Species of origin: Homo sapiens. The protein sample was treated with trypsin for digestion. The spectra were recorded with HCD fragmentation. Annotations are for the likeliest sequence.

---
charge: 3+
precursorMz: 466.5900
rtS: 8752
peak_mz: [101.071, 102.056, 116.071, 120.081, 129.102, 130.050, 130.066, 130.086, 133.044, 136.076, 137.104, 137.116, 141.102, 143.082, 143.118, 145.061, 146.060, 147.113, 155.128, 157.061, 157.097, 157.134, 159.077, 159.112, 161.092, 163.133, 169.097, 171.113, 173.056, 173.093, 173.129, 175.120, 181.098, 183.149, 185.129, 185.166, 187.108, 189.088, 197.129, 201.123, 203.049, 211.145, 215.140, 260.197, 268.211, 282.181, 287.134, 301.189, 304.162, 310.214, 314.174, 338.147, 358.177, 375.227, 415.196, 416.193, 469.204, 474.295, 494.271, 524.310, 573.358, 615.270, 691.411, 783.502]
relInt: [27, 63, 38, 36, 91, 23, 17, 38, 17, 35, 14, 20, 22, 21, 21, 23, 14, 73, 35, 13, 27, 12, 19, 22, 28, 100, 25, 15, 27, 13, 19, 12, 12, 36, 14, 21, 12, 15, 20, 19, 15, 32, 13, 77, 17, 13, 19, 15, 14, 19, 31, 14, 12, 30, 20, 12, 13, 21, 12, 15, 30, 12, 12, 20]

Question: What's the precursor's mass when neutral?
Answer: Neutral mass = 3 × (m/z − 1.00728) = 1396.748 Da.

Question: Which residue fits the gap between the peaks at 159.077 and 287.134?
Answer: Spacing 128.057 -> glutamine (Q), residue mass 128.059.

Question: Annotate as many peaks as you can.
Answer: 101.071 is Imm-Q, 102.056 is Imm-E, 129.102 is y1-H2O, 130.086 is y1-NH3, 147.113 is y1, 159.077 is b2, 260.197 is y2, 287.134 is b3, 310.214 is internal-PLV, 314.174 is internal-VVD, 375.227 is y3, 415.196 is b4, 469.204 is b5-NH3, 474.295 is y4, 524.310 is internal-PLVVD, 573.358 is y5, 615.270 is b6, 783.502 is y7

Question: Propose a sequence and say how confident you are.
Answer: TGQQAEPLVVDLK (99%)